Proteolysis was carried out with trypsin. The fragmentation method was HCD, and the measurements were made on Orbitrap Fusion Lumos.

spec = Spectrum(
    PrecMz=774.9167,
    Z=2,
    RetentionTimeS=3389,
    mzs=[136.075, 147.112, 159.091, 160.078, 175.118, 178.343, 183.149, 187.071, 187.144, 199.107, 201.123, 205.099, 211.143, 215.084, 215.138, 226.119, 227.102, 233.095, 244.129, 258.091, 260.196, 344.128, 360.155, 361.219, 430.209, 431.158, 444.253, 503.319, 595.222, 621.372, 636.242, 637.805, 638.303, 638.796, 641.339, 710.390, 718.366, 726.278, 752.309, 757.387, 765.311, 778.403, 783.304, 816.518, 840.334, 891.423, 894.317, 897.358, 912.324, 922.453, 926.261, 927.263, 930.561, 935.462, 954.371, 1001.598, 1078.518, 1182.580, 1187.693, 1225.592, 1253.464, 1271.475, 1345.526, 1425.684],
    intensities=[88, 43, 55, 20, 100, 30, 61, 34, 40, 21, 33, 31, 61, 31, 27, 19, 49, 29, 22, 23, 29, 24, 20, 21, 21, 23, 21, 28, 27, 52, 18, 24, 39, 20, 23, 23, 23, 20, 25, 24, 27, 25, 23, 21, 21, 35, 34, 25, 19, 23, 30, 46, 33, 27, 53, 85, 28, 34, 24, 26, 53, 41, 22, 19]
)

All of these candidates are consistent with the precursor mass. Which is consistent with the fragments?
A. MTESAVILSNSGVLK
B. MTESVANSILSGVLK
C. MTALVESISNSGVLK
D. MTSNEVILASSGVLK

Pick B, MTESVANSILSGVLK.

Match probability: 99%
Annotation: 147.11 -> y1; 260.20 -> y2; 503.32 -> y5; 816.52 -> y8; 930.56 -> y9; 1001.60 -> y10; 1187.69 -> y12; 233.10 -> b2; 215.08 -> b2-H2O; 344.13 -> b3-H2O; 431.16 -> b4-H2O; 205.10 -> a2